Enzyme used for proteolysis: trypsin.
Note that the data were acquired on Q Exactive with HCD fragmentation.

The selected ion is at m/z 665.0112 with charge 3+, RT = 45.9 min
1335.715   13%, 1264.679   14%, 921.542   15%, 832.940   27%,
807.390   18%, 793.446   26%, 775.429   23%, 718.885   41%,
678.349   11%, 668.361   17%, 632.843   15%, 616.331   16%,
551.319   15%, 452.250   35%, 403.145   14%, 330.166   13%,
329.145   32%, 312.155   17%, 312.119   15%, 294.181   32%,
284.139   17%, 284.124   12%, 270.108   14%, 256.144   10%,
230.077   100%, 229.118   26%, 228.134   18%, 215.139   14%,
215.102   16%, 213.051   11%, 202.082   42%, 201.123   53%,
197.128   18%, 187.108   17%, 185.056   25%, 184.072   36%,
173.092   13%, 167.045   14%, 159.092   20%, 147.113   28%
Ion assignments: 147.113: y1; 294.181: y2; 452.250: y4; 551.319: y5; 793.446: y7; 921.542: y8; 1264.679: y11; 632.843: y11(2+); 1335.715: y12; 668.361: y12(2+); 718.885: y13(2+); 775.429: y14(2+); 832.940: y15(2+); 230.077: b2; 329.145: b3; 213.051: b2-NH3; 312.119: b3-NH3; 202.082: a2; 173.092: TA internal; 187.108: DV-CO internal; 197.128: LT-H2O internal; 201.123: DL-CO internal; 215.102: DV internal; 215.139: LT internal; 229.118: DL internal; 312.155: DLT-H2O internal; 330.166: DLT internal; 403.145: TADD internal
Rank 1: NDVDLTADDLKELVGTFK
Probability: 0.99
PTMs: none; Chemical formula: C87H141N21O32; Calculated mass: 1992.0052 Da; Matched intensity: 77%; Bond coverage: 12 of 17